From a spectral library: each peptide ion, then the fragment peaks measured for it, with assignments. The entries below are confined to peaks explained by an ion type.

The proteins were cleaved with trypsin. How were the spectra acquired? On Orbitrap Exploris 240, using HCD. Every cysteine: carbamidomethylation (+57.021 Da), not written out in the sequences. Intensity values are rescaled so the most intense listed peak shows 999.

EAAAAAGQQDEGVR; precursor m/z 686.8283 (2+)
173.092 277 a2
175.119 242 y1
201.088 256 b2
214.120 134 int(AAA)
254.115 169 b3-18
272.126 343 b3
325.152 323 b4-18
343.160 175 b4
396.191 194 b5-18
414.200 109 b5
460.249 202 y4
703.334 246 y6
831.383 157 y7
888.418 999 y8
959.446 866 y9
1030.492 770 y10
1101.523 241 y11
Confidence: near certain, 99%

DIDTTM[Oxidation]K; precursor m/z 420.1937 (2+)
88.039 47 a1
129.102 199 y1-18
130.087 92 y1-17
147.113 184 y1
201.123 999 a2
229.119 28 b2
230.151 52 y2-64
294.149 70 y2
395.197 62 y3
432.249 32 y4-64
496.244 56 y4
547.270 267 y5-64
593.262 35 y5-18
611.270 187 y5
Confidence: near certain, 99%

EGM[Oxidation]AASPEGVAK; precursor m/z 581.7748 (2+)
129.102 999 y1-18
147.113 22 y1
201.124 23 y2-17
218.152 32 y2
316.096 132 b3-18
334.110 23 b3
374.244 40 y4
387.136 35 b4-18
600.340 65 y6
687.372 82 y7
758.408 58 y8
829.439 53 y9
Confidence: near certain, 99%

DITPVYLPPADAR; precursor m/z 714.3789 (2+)
175.119 103 y1
201.123 337 a2
229.119 160 b2
246.156 252 y2
298.178 54 int(TPV)
313.669 48 y6^2
330.171 88 b3
360.192 254 int(PVY)
361.202 70 y7-18^2
381.178 51 int(PPAD)
473.277 78 int(PVYL)
529.271 45 y5
626.327 999 y6
739.410 264 y7
902.474 474 y8
1001.537 84 y9
1098.593 367 y10
1182.599 43 b11
1199.638 78 y11
Confidence: near certain, 99%